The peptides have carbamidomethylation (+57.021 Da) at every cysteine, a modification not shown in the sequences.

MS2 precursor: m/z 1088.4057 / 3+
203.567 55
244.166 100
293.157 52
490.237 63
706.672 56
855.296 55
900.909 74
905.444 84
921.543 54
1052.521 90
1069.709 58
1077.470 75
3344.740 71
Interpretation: LEDS[+79.9663]EVRS[+79.9663]VAS[+79.9663]NQS[+79.9663]EMEFSSLQDMPK
ID confidence: 50%
Measured neutral mass: 3262.195 Da
What each peak is:
244.166	y2
490.237	y4
905.444	y8
1052.521	y9
1077.470	b9-H3PO4

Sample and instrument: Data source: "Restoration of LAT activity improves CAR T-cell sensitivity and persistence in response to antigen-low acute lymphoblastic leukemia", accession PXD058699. In terms of species, the sample is from Homo sapiens. Proteins were subjected to digestion with trypsin. Data were collected on Q Exactive HF-X. The software merged each recognised isotope cluster into one peak at charge 1.